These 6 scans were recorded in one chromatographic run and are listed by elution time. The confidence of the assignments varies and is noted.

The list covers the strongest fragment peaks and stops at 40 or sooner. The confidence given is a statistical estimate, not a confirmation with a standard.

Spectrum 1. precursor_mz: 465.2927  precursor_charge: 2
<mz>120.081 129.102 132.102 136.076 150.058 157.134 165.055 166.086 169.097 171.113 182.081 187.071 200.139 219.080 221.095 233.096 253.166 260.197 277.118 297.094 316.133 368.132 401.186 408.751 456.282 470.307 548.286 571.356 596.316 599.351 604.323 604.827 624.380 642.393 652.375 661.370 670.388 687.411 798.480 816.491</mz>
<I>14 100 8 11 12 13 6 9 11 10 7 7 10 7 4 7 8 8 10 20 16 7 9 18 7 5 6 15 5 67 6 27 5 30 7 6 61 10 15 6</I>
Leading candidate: LRISEAKL 0.50 / LSRLEAKL 0.40
Fragment annotation (first sequence): y(1) at 132.102; y(2) at 260.197; y(7) at 816.491; y(7) 2+ at 408.751; b(4) at 470.307; b(5) at 599.351; b(6) at 670.388; b(7) at 798.480; b(2)-NH3 at 253.166; b(6)-H2O at 652.375; a(5) at 571.356; a(6) at 642.393; p-H2O 2+ at 456.282

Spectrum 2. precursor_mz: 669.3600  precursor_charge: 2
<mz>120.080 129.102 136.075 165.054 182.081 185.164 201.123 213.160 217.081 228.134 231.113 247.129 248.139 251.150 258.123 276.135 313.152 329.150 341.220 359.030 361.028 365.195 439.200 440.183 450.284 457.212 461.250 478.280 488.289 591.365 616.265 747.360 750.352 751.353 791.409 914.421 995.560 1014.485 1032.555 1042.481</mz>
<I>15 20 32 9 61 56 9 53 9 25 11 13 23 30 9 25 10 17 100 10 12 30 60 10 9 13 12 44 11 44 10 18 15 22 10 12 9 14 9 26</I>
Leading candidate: LHNILPSQSTDL 0.80 / something else 0.20
Fragment annotation: y(2) at 247.129; y(7) at 747.360; b(2) at 251.150; b(3) at 365.195; b(4) at 478.280; b(5) at 591.365; b(4)-NH3 at 461.250; a(4) at 450.284; internal PSQ at 313.152; internal NIL at 341.220; internal PSQSTD at 616.265

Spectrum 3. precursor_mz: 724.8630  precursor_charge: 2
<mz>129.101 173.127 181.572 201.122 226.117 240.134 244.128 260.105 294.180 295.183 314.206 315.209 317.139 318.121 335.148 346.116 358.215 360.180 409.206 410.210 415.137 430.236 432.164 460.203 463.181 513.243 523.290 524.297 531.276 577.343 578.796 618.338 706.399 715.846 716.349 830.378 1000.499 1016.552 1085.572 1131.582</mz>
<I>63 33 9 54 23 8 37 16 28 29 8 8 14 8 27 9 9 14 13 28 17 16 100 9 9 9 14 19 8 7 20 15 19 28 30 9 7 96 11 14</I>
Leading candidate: no reliable match

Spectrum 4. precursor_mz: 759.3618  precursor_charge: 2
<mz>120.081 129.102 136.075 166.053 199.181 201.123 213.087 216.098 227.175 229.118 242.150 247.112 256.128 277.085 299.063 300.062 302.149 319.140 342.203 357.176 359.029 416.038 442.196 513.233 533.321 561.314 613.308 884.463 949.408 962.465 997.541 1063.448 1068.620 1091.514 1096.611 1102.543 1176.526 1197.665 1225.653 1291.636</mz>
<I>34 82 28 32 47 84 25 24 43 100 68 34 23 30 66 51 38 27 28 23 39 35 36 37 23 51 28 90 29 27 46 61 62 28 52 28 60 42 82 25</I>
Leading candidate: DLILNSDINSNHY 0.90
Mods: none
Bonds covered: 6 of 12
Fragment annotation: y(2) at 319.140; y(8) at 949.408; y(9) at 1063.448; y(10) at 1176.526; b(2) at 229.118; b(3) at 342.203; b(8) at 884.463; a(2) at 201.123; imm(Y) at 136.075

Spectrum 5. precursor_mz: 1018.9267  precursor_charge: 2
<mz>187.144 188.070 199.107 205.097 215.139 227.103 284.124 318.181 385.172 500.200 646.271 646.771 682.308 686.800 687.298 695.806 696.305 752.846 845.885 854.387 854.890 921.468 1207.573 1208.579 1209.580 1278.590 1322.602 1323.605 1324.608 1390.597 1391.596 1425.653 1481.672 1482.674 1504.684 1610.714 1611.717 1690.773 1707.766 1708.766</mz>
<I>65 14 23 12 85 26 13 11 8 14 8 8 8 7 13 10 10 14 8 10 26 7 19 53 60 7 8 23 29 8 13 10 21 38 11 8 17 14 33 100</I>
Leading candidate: EFDSPYWDDISDSAKDF 0.55 / something else 0.45
Fragment annotation: y(6) at 682.308

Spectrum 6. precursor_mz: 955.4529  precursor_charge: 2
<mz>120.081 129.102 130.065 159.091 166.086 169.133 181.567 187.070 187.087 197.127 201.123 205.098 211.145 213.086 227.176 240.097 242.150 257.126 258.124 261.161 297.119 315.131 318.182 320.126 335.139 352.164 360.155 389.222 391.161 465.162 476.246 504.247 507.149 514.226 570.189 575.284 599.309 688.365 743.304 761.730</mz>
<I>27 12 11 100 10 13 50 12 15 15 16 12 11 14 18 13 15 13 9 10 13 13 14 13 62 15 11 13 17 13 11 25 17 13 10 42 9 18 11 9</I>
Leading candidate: ADFGLAIEVEGEQQAWF 0.90
Mods: none
Bonds covered: 7 of 16
Fragment annotation: y(1) at 166.086; y(2) at 352.164; b(2) at 187.070; b(4) at 391.161; b(5) at 504.247; b(6) at 575.284; b(7) at 688.365; a(5) at 476.246; internal GLA at 242.150; internal GEQ-H2O at 297.119; internal GEQ at 315.131; internal FGL at 318.182; internal DFG at 320.126; imm(F) at 120.081; imm(W) at 159.091

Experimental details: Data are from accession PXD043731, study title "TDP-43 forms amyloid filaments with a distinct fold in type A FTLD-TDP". The sample was taken from Homo sapiens. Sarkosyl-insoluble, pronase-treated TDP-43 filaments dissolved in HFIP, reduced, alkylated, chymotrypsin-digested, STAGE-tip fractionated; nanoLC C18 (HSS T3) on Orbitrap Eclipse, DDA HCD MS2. Enzyme: chymotrypsin. The measurements used Orbitrap Eclipse as the mass spectrometer and HCD for fragmentation.